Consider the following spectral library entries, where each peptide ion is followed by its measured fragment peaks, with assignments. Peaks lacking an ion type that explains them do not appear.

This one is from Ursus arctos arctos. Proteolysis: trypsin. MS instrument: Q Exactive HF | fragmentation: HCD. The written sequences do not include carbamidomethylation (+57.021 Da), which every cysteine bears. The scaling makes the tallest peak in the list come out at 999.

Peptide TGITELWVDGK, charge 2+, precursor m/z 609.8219
86.097 999 Imm-L/I
129.102 50 y1-H2O
130.087 18 y1-NH3
131.082 46 a2
147.113 34 y1
159.076 135 b2
159.092 61 Imm-W
186.124 25 y2-H2O
187.108 50 y2-NH3
187.144 25 int IT-CO
197.128 23 int IT-H2O
203.103 27 int TE-CO
204.134 172 y2
215.140 52 int IT
231.097 84 int TE
244.166 18 a3
254.150 31 b3-H2O
272.159 85 b3
300.170 37 int LW
301.150 18 y3-H2O
319.161 207 y3
344.182 105 int ITE
355.196 43 b4-H2O
373.209 42 b4
400.216 23 y4-H2O
401.179 31 int WVD
418.229 175 y4
429.213 27 int ELW
484.239 28 b5-H2O
514.267 21 int LWVD
530.260 63 int TELW
604.309 208 y5
717.393 169 y6
828.425 31 y7-H2O
846.436 134 y7
929.470 21 y8-H2O
947.483 343 y8
1060.566 24 y9
1117.594 28 y10
Assignment confidence: 0.99

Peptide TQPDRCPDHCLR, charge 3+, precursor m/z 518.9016
110.072 62 Imm-H
158.092 22 y1-NH3
175.119 95 y1
202.119 45 a2
212.104 34 b2-H2O
213.088 30 b2-NH3
230.114 189 b2
288.203 31 y2
293.151 31 y4 2+
369.188 48 int PDR
442.534 83 y10 3+
448.233 53 y3
529.220 67 int PDRC
557.255 168 y8 2+
568.265 29 y4-NH3
585.292 496 y4
614.770 35 y9 2+
654.294 115 y10-H2O 2+
654.787 127 y10-NH3 2+
663.296 999 y10 2+
700.318 36 y5
718.811 33 y11-NH3 2+
741.298 326 b6-NH3
797.371 82 y6
957.394 45 y7
Assignment confidence: 0.99